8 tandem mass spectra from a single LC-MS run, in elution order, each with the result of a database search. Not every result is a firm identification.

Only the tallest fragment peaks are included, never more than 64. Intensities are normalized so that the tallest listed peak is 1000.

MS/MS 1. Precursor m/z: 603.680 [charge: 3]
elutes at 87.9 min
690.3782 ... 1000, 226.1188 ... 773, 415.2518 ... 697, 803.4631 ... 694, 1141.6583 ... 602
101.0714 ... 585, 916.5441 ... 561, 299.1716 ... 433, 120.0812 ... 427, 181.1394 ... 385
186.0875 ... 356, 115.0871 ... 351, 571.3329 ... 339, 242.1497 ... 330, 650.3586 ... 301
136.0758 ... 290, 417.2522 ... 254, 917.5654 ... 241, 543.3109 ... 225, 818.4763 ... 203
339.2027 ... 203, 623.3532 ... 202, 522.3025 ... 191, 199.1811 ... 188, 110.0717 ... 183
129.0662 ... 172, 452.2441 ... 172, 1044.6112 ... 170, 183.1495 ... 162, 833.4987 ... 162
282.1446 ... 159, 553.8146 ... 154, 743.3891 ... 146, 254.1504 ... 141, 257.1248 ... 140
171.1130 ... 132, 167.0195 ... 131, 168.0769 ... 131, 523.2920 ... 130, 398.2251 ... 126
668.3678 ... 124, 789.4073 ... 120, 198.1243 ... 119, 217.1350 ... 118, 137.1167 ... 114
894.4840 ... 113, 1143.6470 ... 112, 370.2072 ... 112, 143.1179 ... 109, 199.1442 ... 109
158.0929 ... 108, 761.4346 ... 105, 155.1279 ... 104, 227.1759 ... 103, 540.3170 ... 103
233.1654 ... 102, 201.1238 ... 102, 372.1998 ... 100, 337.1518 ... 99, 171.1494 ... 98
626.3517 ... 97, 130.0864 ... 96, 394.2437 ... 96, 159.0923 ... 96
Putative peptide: QGILGAQPQLIFQPHR[Label:13C(6)] (firm, 99%)
Modified residues: a heavy SILAC label on R16; Bonds covered: 11 of 15; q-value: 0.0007; Neutral mass: 1808.018 Da
Annotated peaks: 101.07 a(1), 110.07 imm H, 120.08 imm F, 129.07 internal GA, 143.12 internal GI-CO, 158.09 a(2), 168.08 b(2)-H2O, 171.11 internal GI, 181.14 y(1), 186.09 b(2), 198.12 internal QP-CO, 199.18 internal IL-CO, 226.12 internal QP, 227.18 internal IL, 242.15 internal QL, 257.12 internal GAQ, 282.14 b(3)-NH3, 299.17 b(3), 339.20 internal PQL, 370.21 internal LGAQ, 394.24 b(4)-H2O, 398.23 y(3)-NH3, 415.25 y(3), 522.30 b(6)-H2O, 523.29 b(6)-NH3, 540.32 b(6), 543.31 y(4), 571.33 y(9)++, 650.36 b(7)-H2O, 668.37 b(7), 690.38 y(5), 803.46 y(6), 916.54 y(7), 1044.61 y(8), 1141.66 y(9)

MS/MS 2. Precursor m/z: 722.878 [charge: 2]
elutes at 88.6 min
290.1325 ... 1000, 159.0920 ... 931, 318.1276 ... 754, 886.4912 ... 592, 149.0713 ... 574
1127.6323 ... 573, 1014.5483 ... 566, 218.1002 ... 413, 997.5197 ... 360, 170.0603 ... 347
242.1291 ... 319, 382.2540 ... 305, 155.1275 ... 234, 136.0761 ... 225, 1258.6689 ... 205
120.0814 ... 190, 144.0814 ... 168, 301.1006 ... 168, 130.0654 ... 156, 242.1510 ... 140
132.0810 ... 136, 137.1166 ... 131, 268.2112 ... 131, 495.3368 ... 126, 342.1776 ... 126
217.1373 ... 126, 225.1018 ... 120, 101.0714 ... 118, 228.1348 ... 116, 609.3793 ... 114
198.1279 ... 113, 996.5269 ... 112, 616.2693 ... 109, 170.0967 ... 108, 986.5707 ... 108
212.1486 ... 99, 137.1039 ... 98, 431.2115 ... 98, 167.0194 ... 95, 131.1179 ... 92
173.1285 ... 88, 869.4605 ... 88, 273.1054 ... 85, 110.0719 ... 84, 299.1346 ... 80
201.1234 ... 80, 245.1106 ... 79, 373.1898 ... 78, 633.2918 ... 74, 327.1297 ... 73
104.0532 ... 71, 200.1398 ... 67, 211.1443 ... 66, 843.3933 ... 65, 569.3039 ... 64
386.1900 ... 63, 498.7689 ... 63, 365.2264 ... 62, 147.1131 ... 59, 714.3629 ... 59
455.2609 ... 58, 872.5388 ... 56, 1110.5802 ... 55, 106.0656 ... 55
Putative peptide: WMIQYNNLNLK[Label:13C(6)15N(2)] (firm, 99%)
Modified residues: a heavy SILAC label on K11; Bonds covered: 9 of 10; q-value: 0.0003; Neutral mass: 1443.741 Da
Annotated peaks: 101.07 imm Q, 104.05 imm M, 136.08 imm Y, 137.12 y(1)-H2O, 155.13 y(1), 159.09 imm W, 200.14 internal NL-CO, 228.13 internal NL, 242.15 internal IQ, 268.21 y(2), 290.13 a(2), 318.13 b(2), 342.18 internal NNL, 365.23 y(3)-NH3, 373.19 internal MIQ, 382.25 y(3), 431.21 b(3), 455.26 internal NLNL, 495.34 y(4), 609.38 y(5), 714.36 precursor-NH3++, 869.46 y(7)-NH3, 886.49 y(7), 997.52 y(8)-NH3, 1014.55 y(8), 1127.63 y(9), 1258.67 y(10)

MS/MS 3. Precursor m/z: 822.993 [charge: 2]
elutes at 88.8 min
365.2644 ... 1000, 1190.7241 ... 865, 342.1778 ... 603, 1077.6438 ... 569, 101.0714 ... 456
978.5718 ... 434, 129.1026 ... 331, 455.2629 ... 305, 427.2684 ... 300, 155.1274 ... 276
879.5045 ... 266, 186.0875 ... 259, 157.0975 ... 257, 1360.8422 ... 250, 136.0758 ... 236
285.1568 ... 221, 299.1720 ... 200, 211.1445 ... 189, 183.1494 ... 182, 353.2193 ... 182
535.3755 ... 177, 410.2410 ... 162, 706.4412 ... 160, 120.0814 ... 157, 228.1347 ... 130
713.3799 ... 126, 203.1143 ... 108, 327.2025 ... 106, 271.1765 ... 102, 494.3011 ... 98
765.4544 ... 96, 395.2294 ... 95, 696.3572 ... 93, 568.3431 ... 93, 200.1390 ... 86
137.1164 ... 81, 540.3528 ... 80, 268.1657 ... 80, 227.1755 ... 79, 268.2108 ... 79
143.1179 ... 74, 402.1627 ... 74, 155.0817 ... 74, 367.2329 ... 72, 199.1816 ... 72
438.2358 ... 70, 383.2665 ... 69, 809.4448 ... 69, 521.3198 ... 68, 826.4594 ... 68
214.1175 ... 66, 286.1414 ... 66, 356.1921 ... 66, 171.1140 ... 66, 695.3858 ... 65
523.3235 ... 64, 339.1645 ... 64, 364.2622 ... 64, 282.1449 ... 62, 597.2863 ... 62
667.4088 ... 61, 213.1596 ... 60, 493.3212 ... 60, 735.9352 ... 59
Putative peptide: GVQGIIVVNTEGIPIK[Label:13C(6)15N(2)] (firm, 99%)
Modified residues: a heavy SILAC label on K16; Bonds covered: 12 of 15; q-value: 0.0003; Neutral mass: 1643.971 Da
Annotated peaks: 101.07 imm Q, 129.10 a(2), 137.12 y(1)-H2O, 143.12 internal GI-CO, 155.13 y(1), 157.10 b(2), 171.11 internal GI, 183.15 internal IP-CO, 186.09 internal QG, 199.18 internal II-CO, 200.14 internal VQ-CO, 211.14 internal IP, 213.16 internal IV, 214.12 internal VN, 227.18 internal II, 228.13 internal VQ, 268.17 internal GIP, 268.21 y(2), 285.16 b(3), 299.17 internal QGI, 342.18 b(4), 365.26 y(3), 383.27 internal GIIV, 402.16 internal NTEG, 427.27 a(5), 438.24 b(5)-NH3, 455.26 b(5), 535.38 y(5), 540.35 a(6), 568.34 b(6), 667.41 b(7), 735.94 y(14)-H2O++, 765.45 y(7), 879.50 y(8), 978.57 y(9), 1077.64 y(10), 1190.72 y(11), 1360.84 y(13)

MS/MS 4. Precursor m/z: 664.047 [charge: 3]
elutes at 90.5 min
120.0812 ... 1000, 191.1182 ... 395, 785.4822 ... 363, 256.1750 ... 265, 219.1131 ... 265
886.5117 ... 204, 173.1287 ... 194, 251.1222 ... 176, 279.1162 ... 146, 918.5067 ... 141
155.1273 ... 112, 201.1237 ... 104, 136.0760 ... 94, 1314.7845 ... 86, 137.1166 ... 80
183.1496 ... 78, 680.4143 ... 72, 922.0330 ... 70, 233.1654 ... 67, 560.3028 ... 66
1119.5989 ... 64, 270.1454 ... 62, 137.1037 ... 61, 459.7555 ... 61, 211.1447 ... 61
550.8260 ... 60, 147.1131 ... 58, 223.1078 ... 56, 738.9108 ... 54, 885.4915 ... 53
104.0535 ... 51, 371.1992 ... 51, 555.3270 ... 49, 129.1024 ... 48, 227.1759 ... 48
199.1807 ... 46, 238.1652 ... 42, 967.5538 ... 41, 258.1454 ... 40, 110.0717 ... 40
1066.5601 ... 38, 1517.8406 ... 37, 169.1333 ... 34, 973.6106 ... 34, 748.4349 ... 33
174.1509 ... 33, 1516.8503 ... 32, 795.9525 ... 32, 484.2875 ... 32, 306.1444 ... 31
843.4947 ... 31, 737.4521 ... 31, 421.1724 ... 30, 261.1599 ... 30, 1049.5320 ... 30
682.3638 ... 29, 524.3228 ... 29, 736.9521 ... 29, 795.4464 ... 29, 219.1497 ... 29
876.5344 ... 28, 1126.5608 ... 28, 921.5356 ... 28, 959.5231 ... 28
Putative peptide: LSSLIILMPHHVEPLER[Label:13C(6)] (fair, 75%)
Neutral mass: 1989.119 Da
Annotated peaks: 104.05 imm M, 110.07 imm H, 173.13 a(2), 201.12 b(2), 270.15 b(3)-H2O, 560.30 y(9)++, 682.36 y(11)++, 738.91 y(12)++, 748.43 y(6), 795.45 y(13)++, 795.95 y(13)++ 13C, 843.49 y(14)-NH3++, 885.49 y(7), 886.51 y(15)-H2O++, 1119.60 y(9)

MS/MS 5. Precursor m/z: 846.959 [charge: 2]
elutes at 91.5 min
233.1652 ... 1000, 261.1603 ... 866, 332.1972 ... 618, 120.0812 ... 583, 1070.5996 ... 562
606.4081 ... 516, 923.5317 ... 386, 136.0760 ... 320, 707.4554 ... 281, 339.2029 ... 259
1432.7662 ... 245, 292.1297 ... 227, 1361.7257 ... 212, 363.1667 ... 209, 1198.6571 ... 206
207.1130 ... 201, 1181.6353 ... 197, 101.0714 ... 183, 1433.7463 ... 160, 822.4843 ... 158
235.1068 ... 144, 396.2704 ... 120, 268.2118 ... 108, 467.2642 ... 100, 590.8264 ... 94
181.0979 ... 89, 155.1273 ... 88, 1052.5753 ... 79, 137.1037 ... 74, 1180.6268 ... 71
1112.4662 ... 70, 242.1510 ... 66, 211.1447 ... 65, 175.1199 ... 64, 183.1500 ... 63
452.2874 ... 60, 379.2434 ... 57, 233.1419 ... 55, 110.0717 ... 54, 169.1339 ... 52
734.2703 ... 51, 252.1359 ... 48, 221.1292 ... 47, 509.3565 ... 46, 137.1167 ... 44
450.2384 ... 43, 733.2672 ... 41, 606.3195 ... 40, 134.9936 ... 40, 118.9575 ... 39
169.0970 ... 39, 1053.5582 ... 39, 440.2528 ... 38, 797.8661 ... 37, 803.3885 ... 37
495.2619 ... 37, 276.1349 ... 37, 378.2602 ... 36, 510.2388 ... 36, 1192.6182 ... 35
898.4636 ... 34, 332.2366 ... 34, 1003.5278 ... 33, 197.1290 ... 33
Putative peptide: FIAYQFTDTPLQIK[Label:13C(6)15N(2)] (firm, 99%)
Modified residues: a heavy SILAC label on K14; Bonds covered: 12 of 13; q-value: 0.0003; Neutral mass: 1691.903 Da
Annotated peaks: 101.07 imm Q, 120.08 imm F, 136.08 imm Y, 137.12 y(1)-H2O, 155.13 y(1), 183.15 internal PL-CO, 207.11 internal AY-CO, 211.14 internal PL, 233.17 a(2), 235.11 internal AY, 242.15 internal LQ, 261.16 b(2), 268.21 y(2), 276.13 internal QF, 292.13 internal YQ, 332.20 b(3), 339.20 internal PLQ, 363.17 internal AYQ, 378.26 y(3)-H2O, 379.24 y(3)-NH3, 396.27 y(3), 440.25 internal TPLQ, 452.29 internal PLQI, 467.26 a(4), 495.26 b(4), 509.36 y(4), 510.24 internal AYQF, 590.83 y(10)-H2O++, 606.41 y(5), 707.46 y(6), 822.48 y(7), 923.53 y(8), 1070.60 y(9), 1181.64 y(10)-NH3, 1198.66 y(10), 1361.73 y(11), 1432.77 y(12)

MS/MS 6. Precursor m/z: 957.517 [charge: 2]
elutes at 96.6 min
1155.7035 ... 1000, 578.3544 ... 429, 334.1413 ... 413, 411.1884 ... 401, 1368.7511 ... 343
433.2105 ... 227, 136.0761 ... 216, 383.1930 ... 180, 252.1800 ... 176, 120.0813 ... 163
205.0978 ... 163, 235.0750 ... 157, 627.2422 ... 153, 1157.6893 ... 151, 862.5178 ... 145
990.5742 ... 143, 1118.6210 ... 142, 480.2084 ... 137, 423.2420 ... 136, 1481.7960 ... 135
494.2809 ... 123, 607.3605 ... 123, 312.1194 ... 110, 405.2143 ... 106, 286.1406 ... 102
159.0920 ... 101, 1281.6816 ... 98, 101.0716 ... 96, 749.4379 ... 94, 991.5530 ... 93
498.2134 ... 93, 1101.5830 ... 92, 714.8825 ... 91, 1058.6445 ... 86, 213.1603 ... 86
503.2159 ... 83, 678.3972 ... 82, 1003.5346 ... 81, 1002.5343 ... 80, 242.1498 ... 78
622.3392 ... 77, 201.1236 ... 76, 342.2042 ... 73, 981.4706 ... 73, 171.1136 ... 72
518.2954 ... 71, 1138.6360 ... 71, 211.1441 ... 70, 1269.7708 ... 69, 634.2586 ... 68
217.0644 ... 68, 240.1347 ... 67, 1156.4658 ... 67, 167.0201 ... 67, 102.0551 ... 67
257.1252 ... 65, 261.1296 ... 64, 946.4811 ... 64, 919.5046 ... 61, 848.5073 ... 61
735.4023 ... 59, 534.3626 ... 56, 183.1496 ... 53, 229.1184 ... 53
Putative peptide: FGEVISYQQLAALAGNPK[Label:13C(6)15N(2)] (firm, 99%)
Modified residues: a heavy SILAC label on K18; Bonds covered: 14 of 17; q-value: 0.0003; Neutral mass: 1913.019 Da
Annotated peaks: 101.07 imm Q, 102.06 imm E, 120.08 imm F, 136.08 imm Y, 205.10 b(2), 242.15 internal LAG, 252.18 y(2), 286.14 internal GEV, 334.14 b(3), 405.21 a(4), 423.24 y(4), 433.21 b(4), 494.28 y(5), 607.36 y(6), 678.40 y(7), 749.44 y(8), 862.52 y(9), 990.57 y(10), 1118.62 y(11), 1281.68 y(12), 1368.75 y(13), 1481.80 y(14)

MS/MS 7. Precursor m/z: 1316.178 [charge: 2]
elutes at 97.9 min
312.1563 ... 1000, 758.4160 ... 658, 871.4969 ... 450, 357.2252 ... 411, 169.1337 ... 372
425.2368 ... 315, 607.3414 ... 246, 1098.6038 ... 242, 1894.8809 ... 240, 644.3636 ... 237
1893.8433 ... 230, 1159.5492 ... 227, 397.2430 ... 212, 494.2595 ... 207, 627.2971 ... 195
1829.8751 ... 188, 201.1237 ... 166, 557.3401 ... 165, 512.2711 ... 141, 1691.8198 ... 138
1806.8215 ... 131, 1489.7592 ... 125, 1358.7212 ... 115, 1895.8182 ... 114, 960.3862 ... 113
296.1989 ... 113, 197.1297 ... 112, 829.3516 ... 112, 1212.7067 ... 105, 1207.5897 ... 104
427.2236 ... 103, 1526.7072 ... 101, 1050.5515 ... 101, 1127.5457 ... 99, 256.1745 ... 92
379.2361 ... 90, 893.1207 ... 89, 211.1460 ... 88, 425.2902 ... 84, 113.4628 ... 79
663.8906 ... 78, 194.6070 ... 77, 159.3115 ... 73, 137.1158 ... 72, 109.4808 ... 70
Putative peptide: ISIPVDISDSDMM[Oxidation]LNIINSSITTK[Label:13C(6)15N(2)] (fair, 80%); alternatively ISIPVDISDSDM[Oxidation]MLNIINSSITTK[Label:13C(6)15N(2)] (speculative, 20%)
Positional isomers that this scan does not fully resolve.
Neutral mass: 2630.341 Da
Annotated peaks under the best match: 137.12 y(1)-H2O, 201.12 b(2), 256.17 y(2), 296.20 b(3)-H2O, 312.16 internal PVD, 357.23 y(3), 397.24 internal SIPV, 425.24 internal IPVD, 512.27 internal PVDIS, 557.34 y(5), 607.34 b(6)-H2O, 627.30 internal PVDISD, 644.36 y(6), 758.42 y(7), 871.50 y(8), 1098.60 y(10), 1159.55 y(21)++, 1207.59 y(22)-NH3++, 1358.72 y(12), 1489.76 y(13), 1691.82 y(15)

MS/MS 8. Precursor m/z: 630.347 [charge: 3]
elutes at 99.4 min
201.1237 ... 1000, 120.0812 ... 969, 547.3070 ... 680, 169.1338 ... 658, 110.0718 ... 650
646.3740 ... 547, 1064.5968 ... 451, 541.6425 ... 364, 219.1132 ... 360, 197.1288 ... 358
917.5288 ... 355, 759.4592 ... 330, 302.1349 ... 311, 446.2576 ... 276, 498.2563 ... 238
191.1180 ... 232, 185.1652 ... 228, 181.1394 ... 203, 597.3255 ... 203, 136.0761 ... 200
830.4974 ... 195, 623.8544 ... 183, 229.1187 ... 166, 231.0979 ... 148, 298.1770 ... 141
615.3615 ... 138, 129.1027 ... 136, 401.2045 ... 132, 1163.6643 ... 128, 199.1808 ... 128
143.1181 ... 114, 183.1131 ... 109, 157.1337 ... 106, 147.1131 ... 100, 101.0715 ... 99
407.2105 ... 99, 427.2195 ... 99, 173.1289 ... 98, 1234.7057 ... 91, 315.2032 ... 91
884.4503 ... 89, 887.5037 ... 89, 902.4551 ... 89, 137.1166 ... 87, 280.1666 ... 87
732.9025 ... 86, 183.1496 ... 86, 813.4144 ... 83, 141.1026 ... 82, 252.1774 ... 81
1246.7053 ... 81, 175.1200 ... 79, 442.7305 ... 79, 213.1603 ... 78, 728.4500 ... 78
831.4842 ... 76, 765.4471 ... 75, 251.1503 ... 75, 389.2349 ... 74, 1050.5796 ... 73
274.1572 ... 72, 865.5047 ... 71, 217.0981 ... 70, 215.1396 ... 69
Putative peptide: DLPVTEAVFSALVTGHAR[Label:13C(6)] (firm, 99%)
Modified residues: a heavy SILAC label on R18; Bonds covered: 15 of 17; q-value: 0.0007; Neutral mass: 1888.019 Da
Annotated peaks: 110.07 imm H, 120.08 imm F, 169.13 internal PV-CO, 181.14 y(1), 185.17 internal LV-CO, 197.13 internal PV, 201.12 a(2), 213.16 internal LV, 229.12 b(2), 231.10 internal TE, 252.18 y(2), 274.16 y(5)++, 298.18 a(3), 302.13 internal TEA, 389.23 y(3), 401.20 internal VTEA, 427.22 internal PVTE, 446.26 y(4), 498.26 internal PVTEA, 547.31 y(5), 597.33 internal PVTEAV, 646.37 y(6), 732.90 y(14)++, 759.46 y(7), 830.50 y(8), 887.50 y(17)++, 917.53 y(9), 1064.60 y(10), 1163.66 y(11), 1234.71 y(12)

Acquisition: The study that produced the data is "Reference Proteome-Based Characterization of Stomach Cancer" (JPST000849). Species of origin: Homo sapiens. Experimental condition: strain: SNU-1; material: cells; health: stomach cancer; fraction: fraction 7. Protease for the digest: trypsin. MS2 spectra: HCD, acquired on Q Exactive.